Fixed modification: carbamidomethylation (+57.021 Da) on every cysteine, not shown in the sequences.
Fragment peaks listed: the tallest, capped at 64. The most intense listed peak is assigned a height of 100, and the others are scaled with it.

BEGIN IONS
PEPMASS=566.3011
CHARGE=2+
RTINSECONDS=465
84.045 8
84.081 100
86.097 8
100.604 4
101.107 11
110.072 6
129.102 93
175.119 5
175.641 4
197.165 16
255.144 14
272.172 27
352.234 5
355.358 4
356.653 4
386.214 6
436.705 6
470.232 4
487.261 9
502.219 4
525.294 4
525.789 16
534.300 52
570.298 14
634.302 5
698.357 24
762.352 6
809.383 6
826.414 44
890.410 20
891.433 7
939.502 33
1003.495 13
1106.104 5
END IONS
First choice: KLQQM[Oxidation]TNPR
Estimated probability: 0.99
Competing matches: none in contention
Formula: C46H82N16O15S
Share of listed intensity explained: 70%
Bonds covered: 8 of 8
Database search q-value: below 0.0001
Annotated peaks:
84.045  imm(Q-17)
84.081  imm(K-17)
86.097  imm(L/I)
101.107  a1
175.119  y1
255.144  y2-17
272.172  y2
352.234  b3-18
386.214  y3
436.705  y7-18^2
470.232  y4-17
487.261  y4
534.300  prec-64^2
570.298  y5-64
634.302  y5
698.357  y6-64
762.352  y6
826.414  y7-64
890.410  y7
939.502  y8-64
1003.495  y8

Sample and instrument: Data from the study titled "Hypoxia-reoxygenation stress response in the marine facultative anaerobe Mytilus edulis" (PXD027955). Organism: Mytilus edulis. Conditions of this sample: material: digestive gland mitochondria; extract: phosphoprotein enrichment; treatment: normoxic control. The peptides result from digestion with trypsin. Source instrument: Q Exactive.